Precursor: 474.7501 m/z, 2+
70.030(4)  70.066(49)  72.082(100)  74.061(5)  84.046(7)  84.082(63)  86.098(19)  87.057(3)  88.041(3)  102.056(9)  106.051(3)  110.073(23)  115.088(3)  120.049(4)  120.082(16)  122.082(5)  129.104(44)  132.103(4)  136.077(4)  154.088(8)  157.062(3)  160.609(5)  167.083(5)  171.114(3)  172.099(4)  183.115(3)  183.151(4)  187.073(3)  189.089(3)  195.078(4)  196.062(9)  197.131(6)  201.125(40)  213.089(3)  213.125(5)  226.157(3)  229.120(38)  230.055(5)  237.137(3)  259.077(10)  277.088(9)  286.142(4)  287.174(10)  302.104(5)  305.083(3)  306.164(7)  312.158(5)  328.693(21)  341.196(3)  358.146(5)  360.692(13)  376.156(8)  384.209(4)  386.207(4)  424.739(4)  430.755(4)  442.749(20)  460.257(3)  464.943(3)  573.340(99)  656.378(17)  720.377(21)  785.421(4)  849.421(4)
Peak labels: 132.103 y1; 573.340 y5; 287.174 y5²⁺; 720.377 y6; 360.692 y6²⁺; 849.421 y7; 229.120 b2; 376.156 b3; 656.378 y6-CH4SO; 328.693 y6-CH4SO²⁺; 785.421 y7-CH4SO; 312.158 b3-CH4SO; 358.146 b3-H2O; 201.125 a2; 442.749 p-CH4SO²⁺; 259.077 internal EM(+15.99)-H2O; 277.088 internal EM(+15.99); 341.196 internal PSR; 70.066 immonium P; 72.082 immonium V; 74.061 immonium T; 84.046 immonium E-H2O; 86.098 immonium L/I; 102.056 immonium E
Peptide matches:
1. VEM(+15.99)PSRTL (prob. 98%)
Theoretical neutral mass: 947.4746 Da
Error: +11.6 ppm
Share of listed intensity explained: 64%
Backbone bonds with an ion: 4 of 7
Protein match: Regulating synaptic membrane exocytosis protein 4 (RIMS4, Q9H426)
Stretches of unproven order: P4-T7

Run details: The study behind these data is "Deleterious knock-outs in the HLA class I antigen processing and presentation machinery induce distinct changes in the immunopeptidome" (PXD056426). Species sampled: Homo sapiens. Experimental condition: strain: HAP1; material: cultured cells; extract: HLA class I immunopeptides (W6/32 immunoprecipitation). Proteolytic digestion was not part of the sample preparation. Instrument: Q Exactive HF; fragmentation: HCD.